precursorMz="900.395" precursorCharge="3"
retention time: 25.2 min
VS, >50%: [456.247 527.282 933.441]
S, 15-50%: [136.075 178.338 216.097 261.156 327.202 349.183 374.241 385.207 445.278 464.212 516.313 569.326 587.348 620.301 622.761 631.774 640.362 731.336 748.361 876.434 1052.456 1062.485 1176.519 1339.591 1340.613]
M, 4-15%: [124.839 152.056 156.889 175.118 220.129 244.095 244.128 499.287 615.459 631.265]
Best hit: DGPNM(+15.99)SRPM(+15.99)ATAVYNEGQQGVDSSR
Estimated probability: 90%
Other candidates: -
Formula: C107H171N35O43S2; Calculated monoisotopic mass: 2698.1711 Da; Matched intensity: 38%; Backbone bonds with an ion: 10 of 24; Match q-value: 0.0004; Neutral mass: 2698.163 Da; Order not shown by the fragments: D1-A12, G17-Q18, G20-V21
Marked peaks: {"y(9)": 933.441, "y(12)": 1339.591, "y(3)": 349.183, "y(6)": 620.301, "y(11)": 1176.519, "y(10)": 1062.485, "y(4)": 464.212, "immonium Y": 136.075, "y(7)-NH3": 731.336, "y(7)": 748.361, "b(12)-NH3++": 622.761, "b(12)++": 631.265, "internal-ATA": 244.128, "y(1)": 175.118}

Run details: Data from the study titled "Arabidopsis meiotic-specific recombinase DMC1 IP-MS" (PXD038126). Organism: Arabidopsis thaliana. Recorded for this sample: treatment: anti-FLAG immunoprecipitation. Cleavage enzyme: trypsin. For these measurements the instrument was Orbitrap Fusion Lumos and fragmentation was done by HCD.